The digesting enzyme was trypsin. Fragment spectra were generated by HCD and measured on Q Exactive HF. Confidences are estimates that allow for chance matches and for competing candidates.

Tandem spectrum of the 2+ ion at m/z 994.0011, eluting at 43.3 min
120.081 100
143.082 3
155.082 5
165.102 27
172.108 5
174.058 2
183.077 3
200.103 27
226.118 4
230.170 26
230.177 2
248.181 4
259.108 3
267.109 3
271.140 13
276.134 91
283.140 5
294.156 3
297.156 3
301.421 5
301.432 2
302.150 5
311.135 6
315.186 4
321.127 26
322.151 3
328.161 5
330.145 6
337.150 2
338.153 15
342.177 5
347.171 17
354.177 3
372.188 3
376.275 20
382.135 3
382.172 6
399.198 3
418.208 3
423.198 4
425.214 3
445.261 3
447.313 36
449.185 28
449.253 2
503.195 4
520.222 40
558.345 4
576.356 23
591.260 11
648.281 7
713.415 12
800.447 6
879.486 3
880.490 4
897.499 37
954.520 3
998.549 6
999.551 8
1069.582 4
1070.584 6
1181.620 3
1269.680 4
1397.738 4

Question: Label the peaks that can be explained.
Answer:
F immonium	120.081
internal FQ	276.134
b4	520.222
y6	897.499
y2	447.313
b3	449.185
internal QA	200.103
b2	321.127
intact tag	230.170
y3	576.356
y1	376.275
internal FQA	347.171
internal QAA	271.140
y4	713.415
b5	591.260
y7 iso1	999.551
b6	648.281
y7	998.549
y5	800.447
internal AAQA	342.177
internal QAAG	328.161
internal QA-CO	172.108
y3-H2O	558.345
y8	1069.582
internal TPSH	423.198
b4-NH3	503.195
internal PSH	322.151
y6-H2O	879.486
internal AA	143.082
internal HE	267.109
internal FQAA	418.208
internal AQAT	372.188
b1	174.058

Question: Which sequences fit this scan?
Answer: [+42.0106]-MFQAAGAAQATPSHEAK[+229.1629]
How sure: 0.99
Not ruled out: none in contention

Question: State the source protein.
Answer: LIM domain-containing protein 2 (Limd2, Q8BGB5), residues 1 to 17.

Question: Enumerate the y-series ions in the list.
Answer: y1, y2, y3, y4, y5, y6, y7 and y8.

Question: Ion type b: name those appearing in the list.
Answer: b1, b2, b3, b4, b5 and b6.